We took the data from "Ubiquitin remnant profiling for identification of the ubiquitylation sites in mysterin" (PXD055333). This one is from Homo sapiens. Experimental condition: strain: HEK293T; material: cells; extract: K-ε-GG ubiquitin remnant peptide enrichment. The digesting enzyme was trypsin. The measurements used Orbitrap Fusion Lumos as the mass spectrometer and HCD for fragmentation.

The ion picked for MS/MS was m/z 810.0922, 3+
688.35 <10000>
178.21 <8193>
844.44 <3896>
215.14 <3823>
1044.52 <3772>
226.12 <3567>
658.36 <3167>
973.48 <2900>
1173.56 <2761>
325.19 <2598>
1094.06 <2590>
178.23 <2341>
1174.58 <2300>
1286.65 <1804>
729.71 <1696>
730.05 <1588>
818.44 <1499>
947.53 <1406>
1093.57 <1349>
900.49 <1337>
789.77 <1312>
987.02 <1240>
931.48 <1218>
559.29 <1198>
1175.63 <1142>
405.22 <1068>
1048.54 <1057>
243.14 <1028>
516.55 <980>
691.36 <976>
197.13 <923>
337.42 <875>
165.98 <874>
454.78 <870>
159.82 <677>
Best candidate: ELPQVSFVK[GG]LEAEGVPEVSEK - fairly confident
PTMs: a diglycine remnant of ubiquitin on K9
Chemical formula: C108H174N26O37
Calculated monoisotopic mass: 2427.2533 Da
Matched intensity: 58%
Backbone bonds with an ion: 9 of 20
Protein: Glutaredoxin-3 (GLRX3, O76003)
Residues: 59-79
Measured neutral mass: 2427.255 Da
Fragment ions: 197.13 int. VP; 215.14 a2; 226.12 int. PQ; 243.14 b2; 325.19 int. PQV; 559.29 int. PQVSF; 658.36 int. PQVSFV; 688.35 y6; 844.44 y8; 900.49 b8; 931.48 y16++; 973.48 y9; 1044.52 y10; 1093.57 y19++; 1173.56 y11; 1286.65 y12